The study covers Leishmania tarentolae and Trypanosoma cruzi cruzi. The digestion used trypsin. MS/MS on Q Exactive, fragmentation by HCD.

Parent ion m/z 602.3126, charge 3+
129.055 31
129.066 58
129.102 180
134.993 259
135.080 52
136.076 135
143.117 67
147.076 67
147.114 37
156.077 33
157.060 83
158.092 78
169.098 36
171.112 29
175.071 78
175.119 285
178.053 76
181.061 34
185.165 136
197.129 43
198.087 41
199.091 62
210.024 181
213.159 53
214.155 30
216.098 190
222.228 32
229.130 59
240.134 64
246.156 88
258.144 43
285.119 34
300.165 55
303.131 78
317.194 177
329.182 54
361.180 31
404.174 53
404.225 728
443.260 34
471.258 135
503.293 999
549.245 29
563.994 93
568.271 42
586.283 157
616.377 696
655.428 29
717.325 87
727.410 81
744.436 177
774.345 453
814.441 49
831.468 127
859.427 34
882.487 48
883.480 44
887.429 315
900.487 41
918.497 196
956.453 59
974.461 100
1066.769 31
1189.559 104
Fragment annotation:
175.119 y1+
246.156 y2+
317.194 y3+
404.225 y4+
503.293 y5+
616.377 y6+
744.436 y7+
831.468 y8+
918.497 y9+
471.258 b5+
586.283 b6+
717.325 b7+
774.345 b8+
887.429 b9+
974.461 b10+
1189.559 b12+
158.092 y1-NH3+
229.130 y2-NH3+
300.165 y3-NH3+
727.410 y7-NH3+
814.441 y8-NH3+
900.487 y9-H2O+
169.098 b2-NH3+
568.271 b6-H2O+
956.453 b10-H2O+
443.260 a5+
143.117 AV-CO internal
147.076 SS-CO internal
157.060 SS-H2O internal
171.112 AV internal
175.071 SS internal
185.165 LV-CO internal
198.087 SQ-H2O internal
213.159 LV internal
216.098 SQ internal
240.134 GLS-H2O internal
258.144 GLS internal
285.119 SSQ-H2O internal
303.131 SSQ internal
329.182 SQL internal
Potential peptides:
1. KGDAVDMGLSSQLVSAAR (confidence 0.99)
Modifications: none | Formula: C74H129N23O27S | Calculated mass: 1803.9149 Da | Source protein: Uncharacterized protein (LtaPh_2612500, A0A640KK99) | Location: 241-258 | Protein's organism: Leishmania tarentolae | Observed mass: 1803.916 Da | Order taken from the database: K1-V5